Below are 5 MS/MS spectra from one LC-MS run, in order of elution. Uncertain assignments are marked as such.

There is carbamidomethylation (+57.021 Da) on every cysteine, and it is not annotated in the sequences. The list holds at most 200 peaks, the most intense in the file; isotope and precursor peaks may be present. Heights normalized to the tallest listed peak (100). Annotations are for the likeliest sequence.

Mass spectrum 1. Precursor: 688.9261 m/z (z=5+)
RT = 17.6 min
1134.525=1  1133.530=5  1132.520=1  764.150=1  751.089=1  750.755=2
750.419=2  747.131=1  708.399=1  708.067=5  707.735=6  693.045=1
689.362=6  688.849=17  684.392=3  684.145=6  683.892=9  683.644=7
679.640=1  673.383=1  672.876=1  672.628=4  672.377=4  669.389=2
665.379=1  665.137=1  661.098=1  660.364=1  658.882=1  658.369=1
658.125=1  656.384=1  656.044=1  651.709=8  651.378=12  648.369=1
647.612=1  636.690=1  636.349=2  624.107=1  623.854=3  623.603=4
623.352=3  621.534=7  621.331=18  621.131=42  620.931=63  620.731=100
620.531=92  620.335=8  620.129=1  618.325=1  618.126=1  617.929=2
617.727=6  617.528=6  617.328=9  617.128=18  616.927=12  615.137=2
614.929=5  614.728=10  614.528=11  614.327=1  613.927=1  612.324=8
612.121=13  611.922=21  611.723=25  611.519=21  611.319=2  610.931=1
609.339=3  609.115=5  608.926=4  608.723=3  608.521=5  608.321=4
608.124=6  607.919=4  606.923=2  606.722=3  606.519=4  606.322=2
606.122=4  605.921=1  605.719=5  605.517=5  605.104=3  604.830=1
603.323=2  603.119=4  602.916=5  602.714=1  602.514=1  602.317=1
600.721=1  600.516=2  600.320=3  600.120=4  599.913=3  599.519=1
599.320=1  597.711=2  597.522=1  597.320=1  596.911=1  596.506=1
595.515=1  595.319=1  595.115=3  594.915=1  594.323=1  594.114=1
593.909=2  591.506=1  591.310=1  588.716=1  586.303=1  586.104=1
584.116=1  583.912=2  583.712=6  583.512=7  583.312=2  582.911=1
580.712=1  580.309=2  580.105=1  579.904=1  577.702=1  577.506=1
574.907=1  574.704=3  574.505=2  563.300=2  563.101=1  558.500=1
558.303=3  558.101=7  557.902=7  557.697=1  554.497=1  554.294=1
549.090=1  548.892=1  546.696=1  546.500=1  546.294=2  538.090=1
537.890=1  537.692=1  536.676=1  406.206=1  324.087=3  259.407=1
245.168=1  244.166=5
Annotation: no assignments
Best candidate: none found
Precursor neutral mass: 3439.594 Da

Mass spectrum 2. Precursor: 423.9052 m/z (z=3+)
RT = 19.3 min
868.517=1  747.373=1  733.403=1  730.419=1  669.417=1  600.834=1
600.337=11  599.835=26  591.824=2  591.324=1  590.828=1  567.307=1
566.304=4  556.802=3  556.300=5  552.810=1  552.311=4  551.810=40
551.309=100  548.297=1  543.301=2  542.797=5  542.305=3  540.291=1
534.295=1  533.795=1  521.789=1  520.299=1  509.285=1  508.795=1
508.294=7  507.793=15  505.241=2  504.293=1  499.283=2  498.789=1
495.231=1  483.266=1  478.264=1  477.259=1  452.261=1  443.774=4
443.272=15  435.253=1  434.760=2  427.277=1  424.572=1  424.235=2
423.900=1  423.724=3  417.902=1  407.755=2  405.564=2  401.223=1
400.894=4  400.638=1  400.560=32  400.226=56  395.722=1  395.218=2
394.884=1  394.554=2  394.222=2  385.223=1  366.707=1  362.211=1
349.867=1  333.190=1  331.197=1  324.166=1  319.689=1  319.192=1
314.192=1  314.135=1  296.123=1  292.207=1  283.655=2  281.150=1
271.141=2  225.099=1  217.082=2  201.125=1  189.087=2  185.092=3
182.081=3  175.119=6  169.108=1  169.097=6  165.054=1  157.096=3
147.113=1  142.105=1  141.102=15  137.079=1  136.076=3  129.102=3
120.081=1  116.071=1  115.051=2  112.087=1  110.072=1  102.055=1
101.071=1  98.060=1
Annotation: y(8)++ (551.31); y(9)+++ (400.23); y(8)++ isotope (551.81); y(9)+++ isotope (400.56); y(9)++ (599.84); a(2) (141.10); y(7)++ (507.79); y(6)++ (443.27); y(9)++ isotope (600.34); y(7)++ isotope (508.29); b(2) (169.10); y(1) (175.12); y(8)-NH3++ (542.80); y(8)++ 2nd isotope (552.31); y(6)++ isotope (443.77); y(9)+++ 2nd isotope (400.89); y(8)-H2O++ (542.31); int PS-CO (157.10); int PS (185.09); int SE (217.08); int SE-CO (189.09); y(9)-NH3++ isotope (591.82); y(7)-NH3++ (499.28); y(6)-NH3++ (434.76); y(8)-NH3++ isotope (543.30); y(5)++ (407.76); y(9)-NH3++ (591.32); R-NH3 immonium (112.09); y(9)-H2O++ (590.83); y(7)-H2O++ (498.79); y(8)++ 3rd isotope (552.81); y(4)-NH3 (669.42); y(7)++ 2nd isotope (508.80); y(2)-NH3 (314.19); y(9)++ 2nd isotope (600.83); precursor-H2O+++ (417.90); b(9)++ (548.30); y(3)-NH3 (427.28); int PSE (314.14); y(6)-NH3 (868.52); Q immonium (101.07); E immonium (102.06); int PSE-H2O (296.12); a(2) isotope (142.11)
Best candidate: APSEAQK[GG]IRR [95%]
Calculated mass: 1268.6949 Da; Explained intensity: 85%; Protein's organism: Mus musculus; Precursor neutral mass: 1268.694 Da; Order not fixed by the main ion series: Q6-R9

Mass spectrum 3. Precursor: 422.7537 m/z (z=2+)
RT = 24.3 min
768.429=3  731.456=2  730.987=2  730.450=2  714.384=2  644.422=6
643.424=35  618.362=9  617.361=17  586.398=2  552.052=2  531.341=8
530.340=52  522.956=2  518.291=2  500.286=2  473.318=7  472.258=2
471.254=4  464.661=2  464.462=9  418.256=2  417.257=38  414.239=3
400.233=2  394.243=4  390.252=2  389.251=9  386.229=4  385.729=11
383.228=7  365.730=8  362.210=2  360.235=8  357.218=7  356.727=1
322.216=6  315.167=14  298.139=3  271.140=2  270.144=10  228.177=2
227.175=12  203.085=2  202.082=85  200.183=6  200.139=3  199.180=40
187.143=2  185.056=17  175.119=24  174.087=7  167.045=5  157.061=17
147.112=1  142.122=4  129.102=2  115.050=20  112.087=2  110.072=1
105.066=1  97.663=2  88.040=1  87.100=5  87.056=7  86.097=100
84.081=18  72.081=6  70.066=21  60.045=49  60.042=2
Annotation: L/I immonium (86.10); y(3) (530.34); S immonium (60.05); y(2) (417.26); y(1) (175.12); b(2) (115.05); b(4) (315.17); y(6)-NH3++ (385.73); y(3) isotope (531.34); y(5)++ (365.73); a(2) (87.06); y(5)-NH3++ (357.22); L/I immonium isotope (87.10); y(6)-NH3++ isotope (386.23); y(6)++ (394.24); precursor-NH3++ (414.24); a(3) (200.14); y(2)-NH3 (400.23); y(5) (730.45); y(2) isotope (418.26); y(5) isotope (731.46); R-NH3 immonium (112.09); y(5)-H2O++ (356.73)
Best candidate: GGLSLK[GG]R [25%]; alternatively GGLSK[GG]LR [20%]; alternatively GGSLK[GG]LR [5%]
Precursor neutral mass: 843.493 Da

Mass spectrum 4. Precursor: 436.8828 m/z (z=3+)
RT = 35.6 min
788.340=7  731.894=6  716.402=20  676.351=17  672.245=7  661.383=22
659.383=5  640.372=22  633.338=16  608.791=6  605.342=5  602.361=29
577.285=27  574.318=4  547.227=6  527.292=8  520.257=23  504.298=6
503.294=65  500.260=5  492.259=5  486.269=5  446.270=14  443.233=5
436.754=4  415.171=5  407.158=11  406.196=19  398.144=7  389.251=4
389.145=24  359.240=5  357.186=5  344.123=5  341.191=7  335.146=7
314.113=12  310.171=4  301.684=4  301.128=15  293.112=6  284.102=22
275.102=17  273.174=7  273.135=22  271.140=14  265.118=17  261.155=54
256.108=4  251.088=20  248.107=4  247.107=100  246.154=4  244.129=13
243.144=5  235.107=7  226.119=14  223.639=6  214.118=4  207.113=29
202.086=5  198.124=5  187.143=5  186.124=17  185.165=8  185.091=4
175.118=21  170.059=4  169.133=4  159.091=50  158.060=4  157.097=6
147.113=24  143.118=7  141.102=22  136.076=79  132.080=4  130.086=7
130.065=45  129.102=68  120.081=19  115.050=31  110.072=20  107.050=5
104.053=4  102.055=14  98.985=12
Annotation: Y immonium (136.08); y(1)-H2O (129.10); y(3) (503.29); y(2) (261.16); W immonium (159.09); y(4) (602.36); b(3)-H2O (389.15); y(1) (147.11); y(5) (716.40); a(2) (265.12); b(2)-H2O (275.10); a(1) (102.06); y(2)-NH3 (244.13); b(3) (407.16); b(6)-H2O (788.34); y(1)-NH3 (130.09); b(2) (293.11); y(3) isotope (504.30); y(2)-H2O (243.14); int NWN (415.17); y(7)-NH3++ (500.26); y(6)-NH3++ (443.23); y(3)-NH3 (486.27); y(4)++ (301.68)
Best candidate: EYNWNVK[GG]NK [99%]
Calculated mass: 1307.6258 Da; Explained intensity: 40%; Protein's organism: Mus musculus; Precursor neutral mass: 1307.627 Da; Order not fixed by the main ion series: E1-Y2

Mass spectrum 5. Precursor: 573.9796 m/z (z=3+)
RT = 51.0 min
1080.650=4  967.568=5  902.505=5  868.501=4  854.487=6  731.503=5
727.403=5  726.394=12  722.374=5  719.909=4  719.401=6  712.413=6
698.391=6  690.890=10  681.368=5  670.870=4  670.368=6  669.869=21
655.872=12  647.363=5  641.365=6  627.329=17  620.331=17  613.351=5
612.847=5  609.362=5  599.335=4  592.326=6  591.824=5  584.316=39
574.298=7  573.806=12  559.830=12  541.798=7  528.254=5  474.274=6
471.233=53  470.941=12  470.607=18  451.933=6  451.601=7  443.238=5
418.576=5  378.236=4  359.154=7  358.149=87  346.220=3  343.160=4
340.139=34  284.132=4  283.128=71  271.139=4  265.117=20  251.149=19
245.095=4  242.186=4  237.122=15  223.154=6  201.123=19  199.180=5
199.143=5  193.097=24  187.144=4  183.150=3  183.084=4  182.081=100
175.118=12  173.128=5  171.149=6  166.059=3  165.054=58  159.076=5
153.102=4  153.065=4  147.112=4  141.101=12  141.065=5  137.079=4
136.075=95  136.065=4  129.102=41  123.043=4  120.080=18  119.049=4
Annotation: no assignments
Best candidate: not identified
Precursor neutral mass: 1718.917 Da

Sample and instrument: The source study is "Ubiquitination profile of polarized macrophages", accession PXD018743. The sample derives from Mus musculus. The study profiles protein ubiquitination in mouse macrophages polarized by different stimuli. Macrophages treated with PBS (control), LPS (pro-inflammatory) or IL-4 (alternative stimulation) were subjected to ubiquitin-remnant (K-ε-GG) peptide enrichment and label-free LC-MS/MS, one run per condition. Sample details: material: macrophages; treatment: lipopolysaccharide; extract: K-ε-GG ubiquitin remnant peptide enrichment. The protein sample was treated with trypsin for digestion. These are HCD spectra acquired on Q Exactive.